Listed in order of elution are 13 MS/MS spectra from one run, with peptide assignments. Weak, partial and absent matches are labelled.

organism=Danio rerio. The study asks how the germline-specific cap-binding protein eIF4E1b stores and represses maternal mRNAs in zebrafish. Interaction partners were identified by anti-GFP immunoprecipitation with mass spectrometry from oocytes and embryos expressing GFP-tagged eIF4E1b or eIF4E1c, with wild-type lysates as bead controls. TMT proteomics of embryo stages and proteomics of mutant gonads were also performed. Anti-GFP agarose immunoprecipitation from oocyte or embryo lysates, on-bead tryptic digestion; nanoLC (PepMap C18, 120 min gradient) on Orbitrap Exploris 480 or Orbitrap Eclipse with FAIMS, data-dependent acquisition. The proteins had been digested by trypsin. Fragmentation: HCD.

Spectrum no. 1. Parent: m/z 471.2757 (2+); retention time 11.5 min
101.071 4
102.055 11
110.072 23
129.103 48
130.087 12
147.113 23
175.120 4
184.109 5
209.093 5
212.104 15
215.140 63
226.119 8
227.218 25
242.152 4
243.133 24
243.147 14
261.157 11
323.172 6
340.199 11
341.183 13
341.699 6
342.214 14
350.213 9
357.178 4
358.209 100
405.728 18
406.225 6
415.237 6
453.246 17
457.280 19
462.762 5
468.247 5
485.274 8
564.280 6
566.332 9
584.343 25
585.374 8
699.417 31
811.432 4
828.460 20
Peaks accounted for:
147.113: y1 +K
261.157: y2 +N
358.209: y3 +P
457.280: y4 +V
585.374: y5 +K
699.417: y6 +N
350.213: y6^2
828.460: y7 +E
243.133: b2 +LE
357.178: b3 +N
485.274: b4 +K
584.343: b5 +V
129.103: y1-H2O
130.087: y1-NH3
243.147: y2-H2O
340.199: y3-H2O
341.183: y3-NH3
341.699: y6-NH3^2
811.432: y7-NH3
405.728: y7-H2O^2
406.225: y7-NH3^2
468.247: b4-NH3
566.332: b5-H2O
215.140: a2
462.762: p-NH3^2
184.109: internal PN-CO
212.104: internal PN
342.214: internal NKV
102.055: E immonium
Sequence: LENKVPNK - 99%

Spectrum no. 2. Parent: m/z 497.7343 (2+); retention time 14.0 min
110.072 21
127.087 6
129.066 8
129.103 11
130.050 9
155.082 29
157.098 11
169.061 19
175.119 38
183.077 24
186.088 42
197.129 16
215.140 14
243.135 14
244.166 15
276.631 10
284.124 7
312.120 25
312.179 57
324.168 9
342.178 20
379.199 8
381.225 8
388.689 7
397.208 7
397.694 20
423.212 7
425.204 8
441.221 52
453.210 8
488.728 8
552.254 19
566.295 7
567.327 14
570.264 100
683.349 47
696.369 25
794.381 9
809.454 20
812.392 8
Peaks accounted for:
175.119: y1 +R
312.179: y2 +H
441.221: y3 +E
570.264: y4 +E
683.349: y5 +L
342.178: y5^2
794.381: y6 +E[Dehydrated]
397.694: y6^2
312.120: b3 +EAE[Dehydrated]
425.204: b4 +L
423.212: y3-H2O
552.254: y4-H2O
276.631: y4-H2O^2
388.689: y6-H2O^2
183.077: b2-H2O
284.124: a3
397.208: a4
488.728: p-H2O^2
215.140: internal LE-CO
243.135: internal LE
110.072: H immonium
Sequence: EAE[Dehydrated]LEEHR - 65% / E[Dehydrated]AELEEHR - 20%
The site of the modification is ambiguous.

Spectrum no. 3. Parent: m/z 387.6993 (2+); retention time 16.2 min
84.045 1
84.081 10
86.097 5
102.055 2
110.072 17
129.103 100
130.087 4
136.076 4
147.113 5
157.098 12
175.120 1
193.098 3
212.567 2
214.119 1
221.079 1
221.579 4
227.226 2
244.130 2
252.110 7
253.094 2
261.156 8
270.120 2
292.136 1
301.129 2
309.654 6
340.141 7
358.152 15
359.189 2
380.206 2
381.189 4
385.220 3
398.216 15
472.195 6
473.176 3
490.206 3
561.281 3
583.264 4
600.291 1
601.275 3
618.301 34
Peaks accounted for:
147.113: y1 +K
261.156: y2 +N
398.216: y3 +H
561.281: y4 +Y
618.301: y5 +G
309.654: y5^2
359.189: y6^2 +V
157.098: b2 +GV
214.119: b3 +G
130.087: y1-NH3
244.130: y2-NH3
380.206: y3-H2O
381.189: y3-NH3
601.275: y5-NH3
129.103: a2
252.110: internal HN
301.129: internal YH
358.152: internal GYH
472.195: internal GYHN
84.081: K-NH3 immonium
110.072: H immonium
136.076: Y immonium
Sequence: GVGYHNK - 99%

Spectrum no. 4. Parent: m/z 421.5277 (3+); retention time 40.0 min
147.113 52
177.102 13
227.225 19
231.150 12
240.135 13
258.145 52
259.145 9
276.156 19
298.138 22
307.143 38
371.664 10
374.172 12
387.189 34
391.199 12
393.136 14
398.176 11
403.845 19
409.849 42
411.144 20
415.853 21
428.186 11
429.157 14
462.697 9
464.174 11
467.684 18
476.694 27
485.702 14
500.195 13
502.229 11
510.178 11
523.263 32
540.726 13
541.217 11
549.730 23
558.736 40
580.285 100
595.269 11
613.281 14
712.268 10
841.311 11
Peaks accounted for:
147.113: y1 +K
276.156: y2 +E
429.157: y3 +E[Cation:Al]
500.195: y4 +A
613.281: y5 +L
307.143: y5^2
391.199: b3 +KFD
558.736: b9^2
258.145: y2-H2O
411.144: y3-H2O
595.269: y5-H2O
298.138: y5-H2O^2
259.145: b2-NH3
374.172: b3-NH3
502.229: b4-NH3
485.702: b8-NH3^2
549.730: b9-H2O^2
415.853: p-NH3^3
Sequence: KFDQMLAEEK, carrying an aluminium ion in place of three protons (+23.958 Da) at an undetermined site - 90%

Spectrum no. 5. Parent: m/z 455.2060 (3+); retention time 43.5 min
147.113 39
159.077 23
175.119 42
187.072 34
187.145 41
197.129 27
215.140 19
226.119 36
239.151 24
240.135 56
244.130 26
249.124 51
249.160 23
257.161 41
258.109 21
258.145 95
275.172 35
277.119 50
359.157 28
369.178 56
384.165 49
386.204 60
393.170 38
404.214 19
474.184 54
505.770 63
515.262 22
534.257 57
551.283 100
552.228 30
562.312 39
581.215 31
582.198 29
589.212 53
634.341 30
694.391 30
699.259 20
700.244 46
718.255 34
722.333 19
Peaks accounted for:
147.113: y1 +K
275.172: y2 +Q
404.214: y3 +E
551.283: y4 +F
244.130: b2 +DK
359.157: b3 +D
474.184: b4 +D
589.212: b5 +D
700.244: b6 +E[Dehydrated]
257.161: y2-H2O
258.145: y2-NH3
386.204: y3-H2O
534.257: y4-NH3
552.228: y9-NH3^2
226.119: b2-H2O
249.124: internal FE-CO
258.109: internal EQ
277.119: internal FE
Sequence: DKDDDE[Dehydrated]IFEQK - 80% / something unlisted - 20%

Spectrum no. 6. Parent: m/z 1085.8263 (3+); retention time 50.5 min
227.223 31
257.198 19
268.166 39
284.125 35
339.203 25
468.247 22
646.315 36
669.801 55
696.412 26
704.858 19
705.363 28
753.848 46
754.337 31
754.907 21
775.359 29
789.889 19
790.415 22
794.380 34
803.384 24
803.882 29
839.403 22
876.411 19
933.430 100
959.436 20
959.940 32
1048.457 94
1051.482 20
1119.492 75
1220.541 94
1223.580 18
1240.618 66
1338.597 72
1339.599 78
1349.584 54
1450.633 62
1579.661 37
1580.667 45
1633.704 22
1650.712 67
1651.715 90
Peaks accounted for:
646.315: y5
775.359: y6 +E
876.411: y7 +T
933.430: y8 +G
1048.457: y9 +D
1119.492: y10 +A
1220.541: y11 +T
1349.584: y12 +E
1450.633: y13 +T
1579.661: y14 +E
1650.712: y15 +A
959.436: y18^2 +PAV
257.198: b2 +KK
794.380: b7
1051.482: b10 +GAE
1223.580: b12 +TA
1338.597: b13 +D
669.801: b13^2
753.848: b15^2 +PA
803.384: b16^2 +V
696.412: b7-H3PO4
1240.618: b13-H3PO4
704.858: b15-H3PO4^2
268.166: internal PAV
284.125: internal ADP
339.203: internal PAVA
468.247: internal PAVAE
705.363: b15-H3PO4^2 M+1
803.882: b16^2 M+1
959.940: y18^2 M+1
1339.599: b13 M+1
1580.667: y14 M+1
1651.715: y15 M+1
Sequence: KKS[Phospho]EAGIGAETADPAVAETETADGTENQEQK - 85% / something unlisted - 15%

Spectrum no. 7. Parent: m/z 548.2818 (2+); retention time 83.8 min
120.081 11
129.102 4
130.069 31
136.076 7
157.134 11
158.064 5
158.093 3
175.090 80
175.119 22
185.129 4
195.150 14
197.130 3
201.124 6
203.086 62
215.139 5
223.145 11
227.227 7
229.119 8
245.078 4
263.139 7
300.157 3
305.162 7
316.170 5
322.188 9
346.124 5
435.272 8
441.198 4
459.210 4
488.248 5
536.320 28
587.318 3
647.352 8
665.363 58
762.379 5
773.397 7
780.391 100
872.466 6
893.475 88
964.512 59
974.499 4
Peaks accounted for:
175.119: y1 +R
322.188: y2 +F
435.272: y3 +L
536.320: y4 +T
665.363: y5 +E
780.391: y6 +D
893.475: y7 +L
964.512: y8 +A
203.086: b2 +MA
316.170: b3 +L
158.093: y1-NH3
305.162: y2-NH3
647.352: y5-H2O
762.379: y6-H2O
175.090: a2
157.134: internal AL-CO
185.129: internal AL
197.130: internal TL-H2O
201.124: internal LD-CO
215.139: internal TL
229.119: internal LD
245.078: internal DE
300.157: internal ALD
346.124: internal DET
459.210: internal LDET
120.081: F immonium
Sequence: MALDETLFR - 99%

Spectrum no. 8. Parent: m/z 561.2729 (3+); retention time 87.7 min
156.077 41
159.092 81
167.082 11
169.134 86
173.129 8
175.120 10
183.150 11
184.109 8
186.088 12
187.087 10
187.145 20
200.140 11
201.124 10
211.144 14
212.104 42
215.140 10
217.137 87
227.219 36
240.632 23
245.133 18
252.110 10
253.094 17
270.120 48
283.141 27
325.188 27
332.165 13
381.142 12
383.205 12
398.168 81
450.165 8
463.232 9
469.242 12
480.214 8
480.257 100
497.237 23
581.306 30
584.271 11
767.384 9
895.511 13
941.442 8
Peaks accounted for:
156.077: y1 +H
270.120: y2 +N
383.205: y3 +L
480.257: y4 +P
240.632: y4^2
581.306: y5 +T
767.384: y6 +W
941.442: y8 +SS
245.133: b2 +IM
252.110: y2-H2O
253.094: y2-NH3
463.232: y4-NH3
217.137: a2
183.150: internal PL-CO
184.109: internal PN-CO
186.088: internal NA
211.144: internal PL
212.104: internal PN
283.141: internal PNA
325.188: internal PLN
398.168: internal PNAD
497.237: internal PNADV
584.271: internal PNADVS
159.092: W immonium
Sequence: IMPNADVSSWTPLNH - 99%

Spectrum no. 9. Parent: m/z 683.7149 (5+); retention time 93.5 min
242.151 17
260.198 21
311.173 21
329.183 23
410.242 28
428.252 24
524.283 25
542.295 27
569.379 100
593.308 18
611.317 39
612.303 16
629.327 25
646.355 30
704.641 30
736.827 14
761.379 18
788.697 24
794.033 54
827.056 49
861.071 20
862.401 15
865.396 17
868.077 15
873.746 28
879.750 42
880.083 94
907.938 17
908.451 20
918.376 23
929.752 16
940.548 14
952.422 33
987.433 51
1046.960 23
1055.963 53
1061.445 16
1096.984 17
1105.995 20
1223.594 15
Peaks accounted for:
260.198: y2 +LK
646.355: y6
761.379: y7 +D
908.451: y8 +F
1223.594: y11 +SID
612.303: y11^2
987.433: y18^2
1055.963: y19^2 +H
794.033: y22^3 +GLV
827.056: y23^3 +V
879.750: y25^3 +GT
329.183: b3 +QTV
428.252: b4 +V
542.295: b5 +N
629.327: b6 +S
1046.960: y19-H2O^2
1096.984: y20-NH3^2
311.173: b3-H2O
410.242: b4-H2O
524.283: b5-H2O
611.317: b6-H2O
918.376: b9-H2O
242.151: internal AVA
880.083: y25^3 M+1
Sequence: QTVVNSC[Methylthio]GTVGLVHAVANNQDSIDFDNNSALK with a calcium ion in place of two protons (+37.947 Da) (unlocalised) - 40% / something unlisted - 60%

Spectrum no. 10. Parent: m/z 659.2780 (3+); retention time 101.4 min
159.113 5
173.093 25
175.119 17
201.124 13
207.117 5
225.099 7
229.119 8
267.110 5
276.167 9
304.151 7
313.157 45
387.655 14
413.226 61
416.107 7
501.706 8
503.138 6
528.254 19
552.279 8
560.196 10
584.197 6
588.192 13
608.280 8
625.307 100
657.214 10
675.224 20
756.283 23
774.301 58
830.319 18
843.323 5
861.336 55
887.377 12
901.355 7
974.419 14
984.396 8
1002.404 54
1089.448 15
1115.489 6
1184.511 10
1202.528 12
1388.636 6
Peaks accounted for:
175.119: y1 +R
276.167: y2 +T
413.226: y3 +H
207.117: y3^2
528.254: y4 +D
625.307: y5 +P
313.157: y5^2
861.336: y7 +SC[+45.9877]
974.419: y8 +L
1089.448: y9 +D
1388.636: y12 +SVL
173.093: b2 +TA
588.192: b5 +C[+45.9877]EH
675.224: b6 +S
887.377: b8 +VL
1002.404: b9 +D
501.706: b9^2
1115.489: b10 +L
1202.528: b11 +S
901.355: b16^2
608.280: y5-NH3
304.151: y5-H2O^2
843.323: y7-H2O
657.214: b6-H2O
756.283: b7-H2O
984.396: b9-H2O
1184.511: b11-H2O
560.196: a5
201.124: internal LS
225.099: internal HS
229.119: internal LD
267.110: internal EH
416.107: internal C[+45.9877]EH
503.138: internal C[+45.9877]EHS
Sequence: TAC[+45.9877]EHSVLDLSC[+45.9877]PDHTR - 90%

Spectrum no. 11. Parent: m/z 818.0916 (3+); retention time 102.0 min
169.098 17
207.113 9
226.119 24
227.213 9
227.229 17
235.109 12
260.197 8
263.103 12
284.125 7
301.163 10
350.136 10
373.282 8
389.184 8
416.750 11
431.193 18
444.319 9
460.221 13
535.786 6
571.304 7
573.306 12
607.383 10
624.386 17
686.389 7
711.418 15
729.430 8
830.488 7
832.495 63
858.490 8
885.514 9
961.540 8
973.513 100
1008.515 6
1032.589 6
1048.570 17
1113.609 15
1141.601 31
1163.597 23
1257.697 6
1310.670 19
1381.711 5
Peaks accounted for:
260.197: y2 +LK
373.282: y3 +L
444.319: y4 +A
607.383: y5 +Y
832.495: y7 +PQ
416.750: y7^2
961.540: y8 +E
1048.570: y9 +S
1163.597: y10 +D
1310.670: y11 +F
1381.711: y12 +A
301.163: b3 +GSR
624.386: b6 +PLL
711.418: b7 +S
858.490: b8 +F
973.513: b9 +D
535.786: b10^2 +P
1141.601: b11 +A
571.304: b11^2
830.488: a8
1113.609: a11
169.098: internal PA
207.113: internal SF-CO
226.119: internal PQ
235.109: internal SF
263.103: internal FD
284.125: internal DPA
350.136: internal SFD
389.184: internal PQY
431.193: internal FDPA
460.221: internal PQYA
573.306: internal PQYAL
686.389: internal PQYALL
Sequence: GSRPLLSFDPAFDSEPQYALLK selected as M+1 - 99%

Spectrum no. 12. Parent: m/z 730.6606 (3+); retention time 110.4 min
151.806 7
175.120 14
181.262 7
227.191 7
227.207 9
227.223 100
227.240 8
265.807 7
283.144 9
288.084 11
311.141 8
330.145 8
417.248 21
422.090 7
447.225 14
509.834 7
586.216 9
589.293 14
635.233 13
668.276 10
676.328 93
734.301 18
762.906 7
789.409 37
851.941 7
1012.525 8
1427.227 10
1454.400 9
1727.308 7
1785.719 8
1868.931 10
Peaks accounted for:
175.120: y1 +R
417.248: y3 +LE
589.293: y5 +GD
676.328: y6 +S
789.409: y7 +I
288.084: b3 +N[Deamidated]GD
635.233: b6 +PSY
734.301: b7 +V
283.144: internal YF-CO
311.141: internal YF
447.225: internal PSYV
Sequence: N[Deamidated]GDPSYVYFDNQISGDLER - 85% / something unlisted - 15%

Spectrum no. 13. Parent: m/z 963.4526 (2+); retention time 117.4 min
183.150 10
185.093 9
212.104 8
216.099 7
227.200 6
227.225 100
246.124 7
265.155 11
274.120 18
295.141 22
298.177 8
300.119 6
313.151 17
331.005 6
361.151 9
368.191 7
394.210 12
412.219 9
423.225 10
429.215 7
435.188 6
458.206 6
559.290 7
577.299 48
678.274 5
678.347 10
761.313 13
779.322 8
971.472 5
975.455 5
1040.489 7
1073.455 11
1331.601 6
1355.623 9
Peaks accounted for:
265.155: y2 +VF
423.225: y4 +GT
577.299: y6 +PG
678.347: y7 +T
1355.623: y13
274.120: b2 +SW
361.151: b3 +S
458.206: b4 +P
559.290: y6-H2O
1331.601: b12-H2O
246.124: a2
212.104: internal PGG
216.099: internal GGT
298.177: internal SPL
300.119: internal PDS
313.151: internal TPGG
412.219: internal PGGTV
678.274: internal PDSYSQ
Sequence: SWSPLPDSYSQTPGGTVF - 90%